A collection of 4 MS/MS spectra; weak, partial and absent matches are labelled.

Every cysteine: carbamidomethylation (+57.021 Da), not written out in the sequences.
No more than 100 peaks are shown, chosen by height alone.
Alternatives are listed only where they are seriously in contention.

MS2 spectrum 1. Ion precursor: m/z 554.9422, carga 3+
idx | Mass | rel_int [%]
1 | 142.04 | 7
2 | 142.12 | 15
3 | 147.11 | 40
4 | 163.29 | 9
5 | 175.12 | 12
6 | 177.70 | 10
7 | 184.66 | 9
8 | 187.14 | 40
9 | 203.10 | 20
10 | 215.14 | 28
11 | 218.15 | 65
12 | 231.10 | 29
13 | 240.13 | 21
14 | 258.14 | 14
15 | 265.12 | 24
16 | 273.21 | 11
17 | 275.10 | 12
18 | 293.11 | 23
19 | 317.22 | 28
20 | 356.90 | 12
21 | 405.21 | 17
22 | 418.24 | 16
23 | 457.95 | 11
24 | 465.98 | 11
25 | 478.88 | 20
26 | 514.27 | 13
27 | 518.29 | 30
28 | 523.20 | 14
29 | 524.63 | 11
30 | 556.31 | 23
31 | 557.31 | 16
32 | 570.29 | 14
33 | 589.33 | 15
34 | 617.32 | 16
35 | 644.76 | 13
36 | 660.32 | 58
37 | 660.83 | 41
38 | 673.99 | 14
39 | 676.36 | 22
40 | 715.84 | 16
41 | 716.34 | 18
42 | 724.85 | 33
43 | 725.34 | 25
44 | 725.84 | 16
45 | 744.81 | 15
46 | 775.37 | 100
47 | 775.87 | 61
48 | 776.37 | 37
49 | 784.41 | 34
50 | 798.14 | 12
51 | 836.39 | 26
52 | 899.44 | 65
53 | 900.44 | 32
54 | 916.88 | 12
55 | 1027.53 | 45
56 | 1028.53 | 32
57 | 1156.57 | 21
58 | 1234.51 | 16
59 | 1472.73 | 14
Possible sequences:
1. ITEYEKDAN[-17.0265]GELVAK: 0.70
Observed mass: 1661.805 Da
Fragment ions: y1 147.11 | a2 187.14 | int TE-CO 203.10 | b2 215.14 | y2 218.15 | int TE 231.10 | int EK-H2O 240.13 | int EK 258.14 | int EY-CO 265.12 | int EY-H2O 275.10 | int EY 293.11 | y3 317.22 | y10++ 514.27 | int TEYE 523.20 | y12++ 660.32 | y12++ 13C 660.83 | y13-H2O++ 715.84 | y13-NH3++ 716.34 | y13++ 724.85 | y13++ 13C 725.34 | y13++ 13C2 725.84 | y14++ 775.37 | y14++ 13C 775.87 | y14++ 13C2 776.37 | y8 784.41 | y9 899.44 | y9 13C 900.44 | y10 1027.53 | y10 13C 1028.53 | y11 1156.57

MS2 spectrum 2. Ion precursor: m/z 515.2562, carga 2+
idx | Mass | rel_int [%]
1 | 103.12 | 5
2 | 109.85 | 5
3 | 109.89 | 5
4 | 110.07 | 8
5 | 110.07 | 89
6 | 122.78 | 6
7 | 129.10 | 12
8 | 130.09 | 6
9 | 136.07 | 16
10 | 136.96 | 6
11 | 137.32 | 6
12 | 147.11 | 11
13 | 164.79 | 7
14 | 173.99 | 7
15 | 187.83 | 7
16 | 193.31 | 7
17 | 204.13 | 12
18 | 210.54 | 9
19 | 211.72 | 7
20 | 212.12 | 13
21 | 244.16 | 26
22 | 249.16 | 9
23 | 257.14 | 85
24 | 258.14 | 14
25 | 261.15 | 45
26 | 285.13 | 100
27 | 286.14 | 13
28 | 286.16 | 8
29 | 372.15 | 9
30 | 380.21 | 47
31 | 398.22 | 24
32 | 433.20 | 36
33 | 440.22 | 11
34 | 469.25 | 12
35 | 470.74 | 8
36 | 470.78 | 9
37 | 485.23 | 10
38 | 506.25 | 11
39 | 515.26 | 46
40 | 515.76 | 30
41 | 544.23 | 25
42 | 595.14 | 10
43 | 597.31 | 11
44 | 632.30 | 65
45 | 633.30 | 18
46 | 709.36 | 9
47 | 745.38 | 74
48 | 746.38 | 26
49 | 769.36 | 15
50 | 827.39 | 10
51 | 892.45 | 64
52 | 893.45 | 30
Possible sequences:
1. HFIAQGN[+0.9840]GGK: 0.98
Precursor mass error: -5.9 ppm; Matched intensity: 81%; Bonds covered: 8 of 9; Observed mass: 1028.498 Da; Residues whose order the peaks leave open: G6-N7
Fragment ions: imm H 110.07 | y1-H2O 129.10 | y1-NH3 130.09 | y1 147.11 | y2 204.13 | a2 257.14 | a2 13C 258.14 | y3 261.15 | b2 285.13 | b2 13C 286.14 | int AQGN[+0.9840] 372.15 | b3-H2O 380.21 | b3 398.22 | y5 433.20 | b4 469.25 | prec-H2O++ 506.25 | prec++ 515.26 | prec++ 13C 515.76 | y6-NH3 544.23 | b5 597.31 | y7 632.30 | y7 13C 633.30 | y8 745.38 | y8 13C 746.38 | b7 769.36 | y9 892.45 | y9 13C 893.45

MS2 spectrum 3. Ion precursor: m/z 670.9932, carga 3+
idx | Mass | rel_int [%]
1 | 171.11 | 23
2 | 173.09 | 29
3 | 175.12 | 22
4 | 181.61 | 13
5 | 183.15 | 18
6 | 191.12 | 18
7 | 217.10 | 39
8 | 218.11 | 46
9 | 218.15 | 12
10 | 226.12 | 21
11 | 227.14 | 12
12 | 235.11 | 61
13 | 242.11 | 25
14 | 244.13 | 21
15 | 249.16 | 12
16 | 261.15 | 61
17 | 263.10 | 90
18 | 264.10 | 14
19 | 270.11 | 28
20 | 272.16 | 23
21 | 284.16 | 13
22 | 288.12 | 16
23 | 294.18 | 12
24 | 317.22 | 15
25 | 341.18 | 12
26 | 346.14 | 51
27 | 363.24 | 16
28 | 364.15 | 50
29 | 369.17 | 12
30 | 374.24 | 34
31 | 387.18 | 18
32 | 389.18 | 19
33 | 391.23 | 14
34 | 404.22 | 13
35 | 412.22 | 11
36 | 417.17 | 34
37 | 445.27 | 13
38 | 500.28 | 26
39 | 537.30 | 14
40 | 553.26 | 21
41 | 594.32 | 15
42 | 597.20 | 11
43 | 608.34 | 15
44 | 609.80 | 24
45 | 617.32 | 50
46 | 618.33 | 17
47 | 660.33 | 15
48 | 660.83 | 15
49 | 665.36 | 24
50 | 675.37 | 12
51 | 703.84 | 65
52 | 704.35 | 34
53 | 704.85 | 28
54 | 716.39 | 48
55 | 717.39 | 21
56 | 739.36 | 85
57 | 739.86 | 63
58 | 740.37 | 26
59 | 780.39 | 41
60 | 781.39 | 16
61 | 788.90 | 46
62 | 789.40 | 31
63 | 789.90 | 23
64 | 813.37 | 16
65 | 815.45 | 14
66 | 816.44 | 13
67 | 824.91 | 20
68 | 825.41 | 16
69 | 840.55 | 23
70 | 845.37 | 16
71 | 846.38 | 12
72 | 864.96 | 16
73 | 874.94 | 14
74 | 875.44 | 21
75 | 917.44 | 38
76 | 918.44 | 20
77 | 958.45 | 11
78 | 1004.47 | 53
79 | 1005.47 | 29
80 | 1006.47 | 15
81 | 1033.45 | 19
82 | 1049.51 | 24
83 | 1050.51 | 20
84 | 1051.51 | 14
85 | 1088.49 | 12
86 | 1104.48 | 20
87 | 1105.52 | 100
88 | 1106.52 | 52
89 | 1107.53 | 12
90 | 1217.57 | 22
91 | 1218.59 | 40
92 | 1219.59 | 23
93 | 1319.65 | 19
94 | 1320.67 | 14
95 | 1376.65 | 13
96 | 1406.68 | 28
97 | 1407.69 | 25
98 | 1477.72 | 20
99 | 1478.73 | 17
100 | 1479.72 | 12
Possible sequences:
1. FDTAVASTITSHDAGYINK: 0.99
Precursor mass error: -5.8 ppm; Matched intensity: 63%; Bonds covered: 16 of 18; Observed mass: 2009.958 Da; Residues whose order the peaks leave open: F1-D2, N18-K19
Fragment ions: int AV 171.11 | int TA 173.09 | a2 235.11 | y2-NH3 244.13 | y2 261.15 | b2 263.10 | b2 13C 264.10 | int DTA-H2O 270.11 | int TAV 272.16 | int DTA 288.12 | b3-H2O 346.14 | b3 364.15 | y3 374.24 | int DTAV 387.18 | b4-H2O 417.17 | y4 537.30 | y10++ 553.26 | y5 594.32 | y11++ 609.80 | y12++ 660.33 | y12++ 13C 660.83 | y6 665.36 | y13++ 703.84 | y13++ 13C 704.35 | y13++ 13C2 704.85 | y14++ 739.36 | y14++ 13C 739.86 | y14++ 13C2 740.37 | y7 780.39 | y7 13C 781.39 | y15++ 788.90 | y15++ 13C 789.40 | y15++ 13C2 789.90 | y17++ 874.94 | y17++ 13C 875.44 | y8 917.44 | y8 13C 918.44 | y9 1004.47 | y9 13C 1005.47 | y9 13C2 1006.47 | y10-NH3 1088.49 | y10 1105.52 | y10 13C 1106.52 | y10 13C2 1107.53 | y12 1319.65 | y13 1406.68 | y13 13C 1407.69 | y14 1477.72 | y14 13C 1478.73

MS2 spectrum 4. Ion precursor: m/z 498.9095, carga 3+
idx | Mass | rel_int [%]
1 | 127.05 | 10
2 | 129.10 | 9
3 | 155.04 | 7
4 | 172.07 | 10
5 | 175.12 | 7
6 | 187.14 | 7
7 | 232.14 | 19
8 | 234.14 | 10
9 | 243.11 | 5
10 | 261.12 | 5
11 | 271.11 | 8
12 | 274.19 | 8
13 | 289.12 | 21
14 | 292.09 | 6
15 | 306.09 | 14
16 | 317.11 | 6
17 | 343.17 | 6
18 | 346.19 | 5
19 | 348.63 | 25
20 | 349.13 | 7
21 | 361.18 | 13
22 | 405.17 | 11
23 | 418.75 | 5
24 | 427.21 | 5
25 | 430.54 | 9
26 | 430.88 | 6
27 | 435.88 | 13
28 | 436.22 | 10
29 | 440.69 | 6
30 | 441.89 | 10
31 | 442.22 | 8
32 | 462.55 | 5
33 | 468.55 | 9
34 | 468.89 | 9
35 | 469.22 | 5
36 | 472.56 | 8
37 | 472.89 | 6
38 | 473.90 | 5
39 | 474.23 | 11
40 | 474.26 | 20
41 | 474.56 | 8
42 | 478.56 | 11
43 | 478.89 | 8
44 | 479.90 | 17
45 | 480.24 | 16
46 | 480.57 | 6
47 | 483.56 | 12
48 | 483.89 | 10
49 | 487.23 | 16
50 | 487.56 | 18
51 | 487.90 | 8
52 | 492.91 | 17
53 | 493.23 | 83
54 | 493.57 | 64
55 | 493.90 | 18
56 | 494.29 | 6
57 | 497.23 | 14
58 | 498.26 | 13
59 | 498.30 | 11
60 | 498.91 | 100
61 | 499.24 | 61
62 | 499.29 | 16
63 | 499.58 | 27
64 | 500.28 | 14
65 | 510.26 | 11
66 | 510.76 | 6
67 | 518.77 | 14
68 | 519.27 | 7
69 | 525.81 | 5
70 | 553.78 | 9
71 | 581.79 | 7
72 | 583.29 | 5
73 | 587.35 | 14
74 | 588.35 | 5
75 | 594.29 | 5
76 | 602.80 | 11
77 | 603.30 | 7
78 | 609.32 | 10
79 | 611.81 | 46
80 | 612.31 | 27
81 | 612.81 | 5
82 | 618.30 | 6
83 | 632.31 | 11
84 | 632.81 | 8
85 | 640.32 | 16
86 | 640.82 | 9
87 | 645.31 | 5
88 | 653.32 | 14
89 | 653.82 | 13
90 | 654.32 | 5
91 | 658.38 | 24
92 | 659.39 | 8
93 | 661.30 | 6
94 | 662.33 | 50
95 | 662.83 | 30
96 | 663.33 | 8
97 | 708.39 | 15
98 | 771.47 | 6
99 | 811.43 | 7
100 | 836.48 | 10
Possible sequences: none found
Observed mass: 1493.707 Da

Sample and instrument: Protease: trypsin. Mass spectrometer Orbitrap Fusion Lumos, fragmentation HCD.